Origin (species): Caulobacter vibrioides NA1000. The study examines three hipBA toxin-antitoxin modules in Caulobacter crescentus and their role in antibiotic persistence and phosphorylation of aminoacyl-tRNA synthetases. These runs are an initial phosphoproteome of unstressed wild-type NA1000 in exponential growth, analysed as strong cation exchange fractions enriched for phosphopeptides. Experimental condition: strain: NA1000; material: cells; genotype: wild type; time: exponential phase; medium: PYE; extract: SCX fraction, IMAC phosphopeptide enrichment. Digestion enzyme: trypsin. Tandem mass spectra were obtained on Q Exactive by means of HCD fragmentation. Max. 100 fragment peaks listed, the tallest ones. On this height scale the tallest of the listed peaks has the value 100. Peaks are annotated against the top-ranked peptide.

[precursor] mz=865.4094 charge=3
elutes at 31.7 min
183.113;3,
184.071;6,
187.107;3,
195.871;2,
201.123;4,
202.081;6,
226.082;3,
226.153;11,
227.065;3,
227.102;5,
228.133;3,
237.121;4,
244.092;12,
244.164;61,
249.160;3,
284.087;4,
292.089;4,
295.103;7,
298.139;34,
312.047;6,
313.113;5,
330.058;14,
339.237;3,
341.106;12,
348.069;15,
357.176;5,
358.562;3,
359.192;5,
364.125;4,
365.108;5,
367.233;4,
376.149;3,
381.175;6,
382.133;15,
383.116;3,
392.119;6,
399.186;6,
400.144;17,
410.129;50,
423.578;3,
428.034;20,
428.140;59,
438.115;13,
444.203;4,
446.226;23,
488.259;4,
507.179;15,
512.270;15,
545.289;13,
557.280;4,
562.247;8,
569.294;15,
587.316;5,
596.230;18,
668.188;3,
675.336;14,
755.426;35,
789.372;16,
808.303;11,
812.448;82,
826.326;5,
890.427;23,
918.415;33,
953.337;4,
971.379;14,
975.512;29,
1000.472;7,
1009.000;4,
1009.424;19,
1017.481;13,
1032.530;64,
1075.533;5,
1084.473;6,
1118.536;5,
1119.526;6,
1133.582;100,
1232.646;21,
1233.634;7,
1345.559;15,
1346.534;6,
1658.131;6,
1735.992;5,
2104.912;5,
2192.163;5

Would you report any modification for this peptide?
The answer is no.

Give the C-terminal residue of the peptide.
K (lysine).

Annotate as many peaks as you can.
1133.582 y11
812.448 y8
1032.530 y10
244.164 y2
428.140 b5-NH3
755.426 y7
298.139 internal PAE
975.512 y9
446.226 y4
1232.646 y12
596.230 b7-NH3
512.270 internal PLVSD
1345.559 b13-NH3
675.336 internal PAETYL
545.289 y5
244.092 b2
341.106 b4-NH3
226.153 y2-H2O
562.247 internal PAETY
399.186 internal PAET
184.071 internal GGS-H2O
202.081 internal GGS
826.326 b9-NH3
359.192 y3
1075.533 y20++
357.176 internal LNE
284.087 b3-NH3
201.123 internal VT
488.259 y9++
367.233 internal GPLV
226.082 b2-H2O
227.065 b2-NH3
228.133 internal LN
187.107 internal VS
183.113 internal VT-H2O

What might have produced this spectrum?
QDGGSPAETYLNEVTGYGPLVSDPK
Reliability: 0.99
Competing matches: none

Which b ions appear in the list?
b2.

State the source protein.
dTDP-glucose 4,6-dehydratase (CCNA_01439, A0A0H3C7C2), residues 26 to 50.

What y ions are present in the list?
y2, y3, y4, y5, y7, y8, y9, y10, y11, y12 and y20.

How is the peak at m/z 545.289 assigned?
Peak at m/z 545.289, assigned y5: the last 5 residues (VSDPK), charge 1+.